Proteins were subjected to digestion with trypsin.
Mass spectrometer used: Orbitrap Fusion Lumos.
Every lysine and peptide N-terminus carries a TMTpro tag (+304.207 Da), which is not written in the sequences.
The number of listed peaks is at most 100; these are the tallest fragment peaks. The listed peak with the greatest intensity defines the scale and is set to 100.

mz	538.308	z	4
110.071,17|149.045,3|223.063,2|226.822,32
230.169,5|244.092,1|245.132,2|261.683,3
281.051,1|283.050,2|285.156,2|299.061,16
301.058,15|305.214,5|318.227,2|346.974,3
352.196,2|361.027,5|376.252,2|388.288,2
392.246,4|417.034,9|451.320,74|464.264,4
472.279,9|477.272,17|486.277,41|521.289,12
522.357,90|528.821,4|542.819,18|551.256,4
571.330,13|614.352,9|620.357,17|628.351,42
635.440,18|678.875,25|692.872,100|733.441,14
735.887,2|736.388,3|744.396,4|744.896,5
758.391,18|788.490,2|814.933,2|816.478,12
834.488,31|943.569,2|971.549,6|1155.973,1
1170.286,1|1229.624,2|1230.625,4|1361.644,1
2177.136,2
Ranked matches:
- SEVLTHIGNEMLAK - confident
Chemical formula: C82[13C]14H162N20[15N]4O28S; Share of listed intensity explained: 75%; Bond coverage: 13 of 13; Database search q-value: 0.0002; Residues the ladder does not order: none
Labelled peaks: 110.071 is Imm-H, 244.092 is int NE, 245.132 is int ML, 261.683 is y2 2+, 285.156 is int IGN, 305.214 is cleaved tag, 318.227 is y3 2+, 352.196 is int LTH, 392.246 is b1, 451.320 is y1, 477.272 is b6-H2O 2+, 486.277 is b6 2+, 521.289 is b2, 522.357 is y2, 542.819 is b7 2+, 571.330 is b8 2+, 620.357 is b3, 628.351 is b9 2+, 635.440 is y3, 692.872 is b10 2+, 733.441 is b4, 758.391 is b11 2+, 814.933 is b12 2+, 816.478 is b5-H2O, 834.488 is b5, 971.549 is b6